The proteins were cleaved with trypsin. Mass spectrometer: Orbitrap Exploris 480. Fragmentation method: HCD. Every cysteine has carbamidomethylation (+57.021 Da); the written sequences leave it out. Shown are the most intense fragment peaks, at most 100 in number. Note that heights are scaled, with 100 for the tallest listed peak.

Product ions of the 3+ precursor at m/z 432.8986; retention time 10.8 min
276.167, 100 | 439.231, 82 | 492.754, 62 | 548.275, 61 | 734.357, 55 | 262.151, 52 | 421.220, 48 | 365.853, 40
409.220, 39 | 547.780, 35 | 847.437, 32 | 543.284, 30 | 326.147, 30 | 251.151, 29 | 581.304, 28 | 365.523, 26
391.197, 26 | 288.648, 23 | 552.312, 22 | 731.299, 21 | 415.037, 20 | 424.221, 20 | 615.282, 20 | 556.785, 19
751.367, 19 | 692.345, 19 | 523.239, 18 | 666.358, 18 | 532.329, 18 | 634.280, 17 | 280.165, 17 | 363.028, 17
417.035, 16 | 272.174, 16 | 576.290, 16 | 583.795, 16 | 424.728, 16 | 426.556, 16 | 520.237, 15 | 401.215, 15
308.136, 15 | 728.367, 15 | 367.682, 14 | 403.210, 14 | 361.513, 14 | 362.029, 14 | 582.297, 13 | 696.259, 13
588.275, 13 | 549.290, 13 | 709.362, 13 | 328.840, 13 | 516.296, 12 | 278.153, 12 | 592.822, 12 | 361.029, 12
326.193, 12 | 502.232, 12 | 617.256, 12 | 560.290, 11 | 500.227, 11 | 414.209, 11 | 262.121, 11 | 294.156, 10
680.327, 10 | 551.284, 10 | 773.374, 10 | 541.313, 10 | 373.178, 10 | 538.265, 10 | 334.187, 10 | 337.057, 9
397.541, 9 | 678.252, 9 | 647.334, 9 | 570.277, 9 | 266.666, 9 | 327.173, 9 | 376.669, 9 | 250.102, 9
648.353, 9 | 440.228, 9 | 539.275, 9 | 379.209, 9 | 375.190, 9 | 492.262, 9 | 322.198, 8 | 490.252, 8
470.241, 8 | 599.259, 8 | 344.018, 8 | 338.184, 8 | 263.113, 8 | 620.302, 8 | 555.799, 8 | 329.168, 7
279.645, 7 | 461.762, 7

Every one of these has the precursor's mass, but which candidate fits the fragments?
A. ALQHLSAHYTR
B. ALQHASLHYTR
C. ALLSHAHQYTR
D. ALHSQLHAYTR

The answer is A.

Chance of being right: 0.99
Annotated peaks: y2 at 276.17; y4-H2O++ at 279.65; y4++ at 288.65; y8+++ at 328.84; internal-HLS at 338.18; y6++ at 367.68; internal-LQH at 379.21; y10+++ at 409.22; y3-H2O at 421.22; y7++ at 424.22; y3 at 439.23; y8++ at 492.75; y9-H2O++ at 547.78; y9-NH3++ at 548.28; y9++ at 556.79; y4 at 576.29; y5 at 647.33; y6 at 734.36; y7 at 847.44